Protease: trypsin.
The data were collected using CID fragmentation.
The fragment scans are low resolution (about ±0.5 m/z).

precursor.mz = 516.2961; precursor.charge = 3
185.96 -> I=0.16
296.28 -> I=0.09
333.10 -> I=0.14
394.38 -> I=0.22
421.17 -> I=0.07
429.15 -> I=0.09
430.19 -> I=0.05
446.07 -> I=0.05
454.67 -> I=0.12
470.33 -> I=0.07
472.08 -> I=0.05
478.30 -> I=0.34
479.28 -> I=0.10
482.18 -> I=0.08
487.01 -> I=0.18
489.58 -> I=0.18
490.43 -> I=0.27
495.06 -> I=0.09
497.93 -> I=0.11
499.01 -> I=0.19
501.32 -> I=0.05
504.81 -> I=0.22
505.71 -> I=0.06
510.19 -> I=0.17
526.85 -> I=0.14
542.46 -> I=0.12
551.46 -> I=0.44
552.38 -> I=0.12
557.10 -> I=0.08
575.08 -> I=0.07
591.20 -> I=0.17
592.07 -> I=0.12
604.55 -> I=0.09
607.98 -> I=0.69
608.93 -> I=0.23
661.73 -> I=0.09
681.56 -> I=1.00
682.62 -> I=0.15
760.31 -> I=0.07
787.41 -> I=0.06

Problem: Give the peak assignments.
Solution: {"y11 2+": 681.56, "y10 2+": 607.98, "y9 2+": 551.46, "y4": 478.30, "y7 2+": 394.38, "y8 2+": 487.01, "y5": 591.20, "b2": 185.96, "b3": 333.10, "y11 3+": 454.67, "y4 13C": 479.28, "y5 2+": 296.28, "b7 2+ or b4-NH3": 429.15, "b5-H2O": 557.10, "b6": 760.31, "y3": 421.17, "b5": 575.08, "y7": 787.41, "b4": 446.07}

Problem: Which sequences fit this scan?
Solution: ANFLEK(cam)PVLGFVR
Est. probability: 85%
Alternatives: none close